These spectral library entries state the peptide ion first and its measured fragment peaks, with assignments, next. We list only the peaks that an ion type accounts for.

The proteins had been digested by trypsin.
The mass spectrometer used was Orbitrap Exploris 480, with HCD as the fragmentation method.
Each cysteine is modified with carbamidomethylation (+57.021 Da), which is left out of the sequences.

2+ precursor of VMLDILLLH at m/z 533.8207
203.121  999 a2+ / 156.077  583 y1+ / 455.286  425 int LDIL / 269.161  400 y2+ / 231.117  375 b2+ / 342.203  374 int LDI / 110.071  229 imm. H / 836.521  207 y7+ / 723.441  173 y6+ / 382.244  159 y3+
495.328  136 y4+ / 360.159  85 int MLD / 608.415  75 y5+ / 340.260  72 int ILL
Match confidence: firm

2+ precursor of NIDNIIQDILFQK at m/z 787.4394
200.139  999 a2+ / 120.081  466 imm. F / 228.135  386 b2+ / 129.102  344 y1-H2O+ / 422.240  273 y3+ / 1004.577  271 y8+ / 343.161  256 b3+ / 535.324  206 y4+ / 147.113  197 y1+ / 457.204  177 b4+
357.177  148 int IQD / 570.287  138 b5+ / 470.262  126 int IIQD / 648.409  114 y5+ / 891.494  111 y7+ / 275.171  110 y2+ / 763.436  108 y6+ / 230.077  108 int DN / 258.145  105 y2-NH3+ / 130.086  104 y1-NH3+
Match confidence: good

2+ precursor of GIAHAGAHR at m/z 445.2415
110.071  999 imm. H / 175.119  491 y1+ / 511.274  317 y5+ / 324.670  180 y6++ / 440.236  164 y4+ / 143.118  155 a2+ / 648.333  139 y6+ / 158.092  107 y1-NH3+ / 171.113  107 b2+ / 719.369  99 y7+
112.087  77 imm. R-NH3 / 360.188  68 y7++
Match confidence: firm

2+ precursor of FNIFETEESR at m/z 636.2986
897.394  999 y7+ / 262.119  973 b2+ / 120.081  887 imm. F / 750.326  525 y6+ / 1010.478  380 y8+ / 621.283  344 y5+ / 245.092  187 b2-NH3+ / 262.150  144 y2+ / 375.203  107 b3+ / 391.195  104 y3+
234.124  98 a2+ / 732.315  95 y6-H2O+ / 175.119  92 y1+ / 1124.520  87 y9+ / 520.236  62 y4+
Match confidence: firm

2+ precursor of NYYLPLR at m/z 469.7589
661.402  999 y5+ / 136.076  803 imm. Y / 250.119  713 a2+ / 385.256  533 y3+ / 498.339  475 y4+ / 175.119  333 y1+ / 368.229  224 y3-NH3+ / 278.114  107 b2+ / 441.177  102 b3+ / 211.144  79 int LP
183.149  74 int LP-CO / 824.466  68 y6+ / 261.088  45 b2-NH3+ / 158.092  40 y1-NH3+
Match confidence: firm

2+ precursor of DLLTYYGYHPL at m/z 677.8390
201.123  999 a2+ / 229.119  677 b2+ / 110.071  561 imm. H / 136.076  485 imm. Y / 1013.466  240 y8+ / 749.361  225 y6+ / 215.139  210 int LT / 229.155  209 y2+ / 912.426  201 y7+ / 521.214  168 int YGYH
366.214  162 y3+ / 586.297  141 y5+ / 358.151  129 int GYH / 187.144  129 int LT-CO / 197.129  120 int LT-H2O / 425.238  114 b4-H2O+ / 342.202  106 b3+ / 301.130  102 int YH
Match confidence: firm